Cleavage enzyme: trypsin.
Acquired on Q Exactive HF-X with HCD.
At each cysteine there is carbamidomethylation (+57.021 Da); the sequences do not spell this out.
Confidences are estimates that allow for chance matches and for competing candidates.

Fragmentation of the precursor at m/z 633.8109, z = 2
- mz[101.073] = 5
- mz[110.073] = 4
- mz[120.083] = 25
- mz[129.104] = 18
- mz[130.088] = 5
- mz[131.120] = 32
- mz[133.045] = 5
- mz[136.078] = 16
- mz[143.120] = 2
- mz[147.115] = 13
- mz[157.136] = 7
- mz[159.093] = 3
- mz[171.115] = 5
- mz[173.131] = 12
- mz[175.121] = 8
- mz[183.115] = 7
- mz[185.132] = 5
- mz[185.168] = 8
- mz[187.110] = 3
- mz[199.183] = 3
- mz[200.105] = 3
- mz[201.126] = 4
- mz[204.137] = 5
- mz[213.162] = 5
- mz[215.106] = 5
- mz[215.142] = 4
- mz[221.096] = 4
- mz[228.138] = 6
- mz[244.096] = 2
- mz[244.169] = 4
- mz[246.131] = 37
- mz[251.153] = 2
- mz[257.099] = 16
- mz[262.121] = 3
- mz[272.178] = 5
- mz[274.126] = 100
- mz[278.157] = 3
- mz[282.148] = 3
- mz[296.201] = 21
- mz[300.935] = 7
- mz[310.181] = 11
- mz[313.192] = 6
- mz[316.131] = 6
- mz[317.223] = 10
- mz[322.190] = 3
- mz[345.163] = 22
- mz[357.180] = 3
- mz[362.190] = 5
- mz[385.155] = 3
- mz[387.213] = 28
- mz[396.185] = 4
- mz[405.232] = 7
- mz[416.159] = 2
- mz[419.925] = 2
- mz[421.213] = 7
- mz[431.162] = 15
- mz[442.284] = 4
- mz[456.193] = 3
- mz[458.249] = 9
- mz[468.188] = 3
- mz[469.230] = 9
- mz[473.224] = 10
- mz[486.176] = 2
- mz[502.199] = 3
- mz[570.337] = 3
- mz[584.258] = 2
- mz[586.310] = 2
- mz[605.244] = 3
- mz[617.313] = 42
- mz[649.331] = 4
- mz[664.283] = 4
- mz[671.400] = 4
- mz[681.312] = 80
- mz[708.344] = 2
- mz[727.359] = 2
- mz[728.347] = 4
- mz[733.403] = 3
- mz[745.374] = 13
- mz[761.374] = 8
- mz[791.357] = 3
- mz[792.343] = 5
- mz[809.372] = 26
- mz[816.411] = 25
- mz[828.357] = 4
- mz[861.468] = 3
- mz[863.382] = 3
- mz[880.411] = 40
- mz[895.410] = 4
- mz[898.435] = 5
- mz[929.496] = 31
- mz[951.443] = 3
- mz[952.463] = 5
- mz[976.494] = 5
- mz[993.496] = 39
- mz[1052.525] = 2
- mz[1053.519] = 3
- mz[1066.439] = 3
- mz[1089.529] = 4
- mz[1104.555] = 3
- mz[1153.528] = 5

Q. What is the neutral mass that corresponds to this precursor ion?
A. 1265.607 Da, calculated as (m/z − 1.00728) × 2.

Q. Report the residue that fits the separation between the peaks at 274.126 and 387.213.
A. The two peaks differ by 113.087; this matches leucine or isoleucine (L/I), residue mass 113.084.

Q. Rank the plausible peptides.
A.
1) ICLAQPDM(+15.99)FR - 0.99

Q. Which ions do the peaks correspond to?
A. {"imm(Q)": 101.073, "imm(F)": 120.083, "imm(C(cam))": 133.045, "int. LA-CO": 157.136, "y1": 175.121, "int. LA": 185.132, "int. AQ": 200.105, "a2": 246.131, "b2": 274.126, "int. LAQ": 313.192, "y2": 322.190, "int. CLA": 345.163, "b3": 387.213, "y6-H2O++": 396.185, "y3-CH4SO": 405.232, "b4": 458.249, "y3": 469.230, "int. CLAQ": 473.224, "y4": 584.258, "b5": 586.310, "y5-CH4SO": 617.313, "y5-NH3": 664.283, "y5": 681.312, "y6-CH4SO": 745.374, "y6-H2O": 791.357, "y6-NH3": 792.343, "y6": 809.372, "y7-CH4SO": 816.411, "y7-NH3": 863.382, "y7": 880.411, "y8-CH4SO": 929.496, "y8": 993.496, "y9-CH4SO": 1089.529, "y9": 1153.528}

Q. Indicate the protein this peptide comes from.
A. Phosphoenolpyruvate-protein phosphotransferase (ptsP, A0A5F0N0H4, Carnobacterium divergens), residues 364 to 373 (other genes whose proteins hold it: 1).